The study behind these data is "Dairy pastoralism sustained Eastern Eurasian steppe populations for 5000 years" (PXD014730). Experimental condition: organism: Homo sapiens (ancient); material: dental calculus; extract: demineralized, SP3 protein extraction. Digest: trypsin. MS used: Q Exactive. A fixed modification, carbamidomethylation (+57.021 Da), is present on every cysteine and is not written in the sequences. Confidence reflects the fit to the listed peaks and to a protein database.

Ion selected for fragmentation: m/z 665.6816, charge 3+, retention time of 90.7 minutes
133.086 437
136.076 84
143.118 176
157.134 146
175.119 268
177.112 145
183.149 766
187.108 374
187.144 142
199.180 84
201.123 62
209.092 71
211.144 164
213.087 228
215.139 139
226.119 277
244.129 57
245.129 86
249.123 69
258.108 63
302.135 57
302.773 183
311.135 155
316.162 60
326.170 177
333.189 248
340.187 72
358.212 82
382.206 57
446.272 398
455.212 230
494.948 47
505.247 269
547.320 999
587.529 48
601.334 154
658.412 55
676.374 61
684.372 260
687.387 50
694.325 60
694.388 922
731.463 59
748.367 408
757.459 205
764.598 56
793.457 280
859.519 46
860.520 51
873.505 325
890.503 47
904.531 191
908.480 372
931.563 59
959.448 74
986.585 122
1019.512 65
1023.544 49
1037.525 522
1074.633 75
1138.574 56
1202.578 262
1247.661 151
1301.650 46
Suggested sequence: DKPFLM(ox)PIEDVFTITGR 99%
PTMs: oxidation on M6
Theoretical neutral mass: 1994.0183 Da
Mass error: +2.3 ppm
Intensity explained: 66%
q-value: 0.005
Observed mass: 1994.023 Da
Cleavage: one end was not made by the enzyme
Order not shown by the fragments: D1-K2, P3-L5, P7-I8, T15-G16
Peaks accounted for: 175.119 [y1]; 333.189 [y3]; 446.272 [y4]; 547.320 [y5]; 694.388 [y6]; 793.457 [y7]; 908.480 [y8]; 1037.525 [y9]; 1247.661 [y11]; 244.129 [b2]; 601.334 [b5]; 748.367 [b6]; 1202.578 [b10]; 1301.650 [b11]; 316.162 [y3-NH3]; 676.374 [y6-H2O]; 1019.512 [y9-H2O]; 226.119 [b2-H2O]; 684.372 [b6-CH4SO]; 1023.544 [b9-CH4SO]; 1138.574 [b10-CH4SO]; 183.149 [int PI-CO]; 187.144 [int TI-CO]; 211.144 [int PI]; 215.139 [int TI]; 245.129 [int PF]; 249.123 [int FT]; 340.187 [int PIE]; 358.212 [int PFL]; 455.212 [int PIED]; 505.247 [int PFLM(ox)]